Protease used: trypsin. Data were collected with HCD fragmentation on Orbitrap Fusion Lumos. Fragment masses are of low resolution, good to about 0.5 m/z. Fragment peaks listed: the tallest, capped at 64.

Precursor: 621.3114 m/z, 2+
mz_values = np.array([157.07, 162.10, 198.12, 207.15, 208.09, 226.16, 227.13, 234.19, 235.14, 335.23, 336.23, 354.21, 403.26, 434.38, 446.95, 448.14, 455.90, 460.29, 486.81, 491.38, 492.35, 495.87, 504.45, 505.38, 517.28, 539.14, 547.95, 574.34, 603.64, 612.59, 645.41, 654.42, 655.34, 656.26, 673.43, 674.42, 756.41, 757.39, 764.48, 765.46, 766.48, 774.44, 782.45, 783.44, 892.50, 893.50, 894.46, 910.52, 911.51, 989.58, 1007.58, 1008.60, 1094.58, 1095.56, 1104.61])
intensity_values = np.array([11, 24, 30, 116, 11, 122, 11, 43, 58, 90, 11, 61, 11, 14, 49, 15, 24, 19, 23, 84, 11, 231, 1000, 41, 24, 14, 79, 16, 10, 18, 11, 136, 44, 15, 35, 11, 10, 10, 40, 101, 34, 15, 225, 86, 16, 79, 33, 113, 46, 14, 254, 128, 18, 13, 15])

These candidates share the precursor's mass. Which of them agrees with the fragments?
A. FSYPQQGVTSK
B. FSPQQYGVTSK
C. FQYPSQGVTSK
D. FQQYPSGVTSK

Select B (FSPQQYGVTSK). Matched b and y ion counts: 11 for A, 14 for B, 8 for C and 8 for D.

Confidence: near certain
Matched peaks: 234.19: y2 | 335.23: y3 | 491.38: y5 | 654.42: y6 | 782.45: y7 | 910.52: y8 | 455.90: y8++ | 1007.58: y9 | 504.45: y9++ | 547.95: y10++ | 235.14: b2 | 764.48: y7-H2O | 765.46: y7-NH3 | 893.50: y8-NH3 | 446.95: y8-H2O++ | 207.15: a2 | 492.35: y5 13C | 655.34: y6 13C | 766.48: y7-NH3 13C | 783.44: y7 13C | 894.46: y8-NH3 13C | 911.51: y8 13C